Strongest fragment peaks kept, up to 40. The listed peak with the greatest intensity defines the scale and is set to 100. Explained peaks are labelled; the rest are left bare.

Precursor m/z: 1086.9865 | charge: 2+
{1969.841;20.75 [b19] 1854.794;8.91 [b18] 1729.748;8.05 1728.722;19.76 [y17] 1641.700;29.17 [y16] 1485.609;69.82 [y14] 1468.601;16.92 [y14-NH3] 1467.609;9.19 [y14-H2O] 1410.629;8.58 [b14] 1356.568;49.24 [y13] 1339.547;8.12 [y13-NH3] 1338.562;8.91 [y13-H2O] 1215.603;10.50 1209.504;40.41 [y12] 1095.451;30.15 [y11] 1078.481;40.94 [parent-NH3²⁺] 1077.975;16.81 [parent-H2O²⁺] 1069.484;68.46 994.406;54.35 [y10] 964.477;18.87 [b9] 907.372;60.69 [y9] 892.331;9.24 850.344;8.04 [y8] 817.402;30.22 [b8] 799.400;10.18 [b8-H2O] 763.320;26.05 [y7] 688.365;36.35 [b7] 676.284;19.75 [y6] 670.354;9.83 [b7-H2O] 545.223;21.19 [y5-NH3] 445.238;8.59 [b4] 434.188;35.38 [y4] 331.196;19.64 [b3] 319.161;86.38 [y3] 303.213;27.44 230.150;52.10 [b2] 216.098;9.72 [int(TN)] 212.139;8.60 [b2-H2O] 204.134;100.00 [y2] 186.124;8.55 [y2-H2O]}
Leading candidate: TKTNSGVEFNTSGSSNQDN(deam)GK
Certainty: 99%
Competing matches: none in contention
Calculated mass: 2171.9567 Da | Mass error: +0.8 ppm | Share of listed intensity explained: 89% | Bond coverage: 16 of 20 | Protein match: AAEL001872-PA (AaeL_AAEL001872, Q17K02) | Residues the ladder does not order: T1-K2, G6-V7, N16-Q17, G20-K21

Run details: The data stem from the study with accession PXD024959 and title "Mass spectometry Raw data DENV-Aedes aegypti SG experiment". Species in the dataset: Aedes aegypti and Dengue virus. Cleaved with trypsin.